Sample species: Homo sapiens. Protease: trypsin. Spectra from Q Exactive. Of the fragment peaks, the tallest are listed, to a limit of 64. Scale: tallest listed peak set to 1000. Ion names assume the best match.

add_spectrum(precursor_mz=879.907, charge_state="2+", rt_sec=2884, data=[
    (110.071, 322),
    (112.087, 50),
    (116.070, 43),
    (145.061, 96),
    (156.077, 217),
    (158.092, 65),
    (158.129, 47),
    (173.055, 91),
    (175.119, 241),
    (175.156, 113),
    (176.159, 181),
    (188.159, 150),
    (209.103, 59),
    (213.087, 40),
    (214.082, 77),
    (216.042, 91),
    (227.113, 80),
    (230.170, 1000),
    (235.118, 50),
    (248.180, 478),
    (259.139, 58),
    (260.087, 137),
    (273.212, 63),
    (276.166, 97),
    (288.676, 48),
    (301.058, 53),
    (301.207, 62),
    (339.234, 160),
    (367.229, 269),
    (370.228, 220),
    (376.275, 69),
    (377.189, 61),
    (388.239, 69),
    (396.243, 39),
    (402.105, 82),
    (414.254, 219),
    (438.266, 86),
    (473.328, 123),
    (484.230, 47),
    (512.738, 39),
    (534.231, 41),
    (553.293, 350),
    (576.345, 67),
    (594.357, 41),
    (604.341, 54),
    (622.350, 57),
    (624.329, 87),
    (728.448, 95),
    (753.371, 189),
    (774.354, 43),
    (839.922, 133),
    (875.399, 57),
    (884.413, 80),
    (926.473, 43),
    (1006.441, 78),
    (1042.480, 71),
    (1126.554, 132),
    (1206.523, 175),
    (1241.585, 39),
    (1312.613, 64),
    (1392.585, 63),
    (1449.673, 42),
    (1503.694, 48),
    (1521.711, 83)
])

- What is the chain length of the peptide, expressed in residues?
  The peptide has 13 residues.

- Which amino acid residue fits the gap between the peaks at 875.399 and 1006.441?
  Difference 131.042, in line with methionine (M) (residue mass 131.040).

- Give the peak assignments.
  175.119 -> y1, 276.166 -> y2, 774.354 -> y6, 875.399 -> y7, 1006.441 -> y8, 1206.523 -> y10, 1392.585 -> y12, 367.229 -> b1, 438.266 -> b2, 553.293 -> b3, 624.329 -> b4, 753.371 -> b5, 884.413 -> b6, 1042.480 -> b8, 158.092 -> y1-NH3, 259.139 -> y2-NH3, 484.230 -> b7-H2O(2+), 512.738 -> b8-H2O(2+), 339.234 -> a1, 402.105 -> TGY[Phospho] internal, 110.071 -> imm. H, 112.087 -> imm. R-NH3, 216.042 -> imm. Y(ph), 230.170 -> tag ion

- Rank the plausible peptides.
  [TMT6plex]-HADAEMTGY[Phospho]VVTR (confidence 99%)